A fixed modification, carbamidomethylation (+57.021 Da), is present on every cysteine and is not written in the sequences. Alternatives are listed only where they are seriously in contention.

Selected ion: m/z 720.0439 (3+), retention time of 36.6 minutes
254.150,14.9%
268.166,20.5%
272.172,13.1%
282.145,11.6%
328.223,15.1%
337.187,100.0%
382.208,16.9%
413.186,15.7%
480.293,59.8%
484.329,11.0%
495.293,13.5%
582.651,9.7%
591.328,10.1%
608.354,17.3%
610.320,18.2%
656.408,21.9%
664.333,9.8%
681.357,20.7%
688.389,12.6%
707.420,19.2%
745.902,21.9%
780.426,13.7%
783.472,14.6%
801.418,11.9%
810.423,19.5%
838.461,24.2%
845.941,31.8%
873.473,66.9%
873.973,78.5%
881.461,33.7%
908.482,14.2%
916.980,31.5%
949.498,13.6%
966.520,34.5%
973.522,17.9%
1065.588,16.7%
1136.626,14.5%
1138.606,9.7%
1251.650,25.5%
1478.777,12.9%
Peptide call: [Gln->pyro-Glu]-QLGMPAVNLDAVQMVQPHVK
Probability correct: 99%
Alternative assignments: n/a
PTMs: cyclisation to pyroglutamate on the N-terminus; Formula: C95H156N26O27S2; Mass error: +1.1 ppm; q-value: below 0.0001; Protein: General secretion pathway protein E, N-terminal domain protein (MXAN_4667, Q1D3E0); Location: 57-76; Species: Myxococcus xanthus; Order taken from the database: Q1-G3, P5-V7, N8-L9, P17-K20
Matched peaks:
254.150  a3
268.166  int(PAV)
282.145  b3
382.208  int(PAVN)
413.186  b4
480.293  y4
495.293  int(PAVNL)
591.328  y5-NH3
608.354  y5
610.320  int(PAVNLD)
707.420  y6
780.426  y14-H2O++
838.461  y7
873.473  y16++
873.973  y16++ 13C
949.498  y8-NH3
966.520  y8
1065.588  y9
1136.626  y10
1251.650  y11
1478.777  y13

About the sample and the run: Sample: Myxococcus xanthus DK 1622. Enzyme used for proteolysis: trypsin. These are HCD spectra acquired on Orbitrap Exploris 480.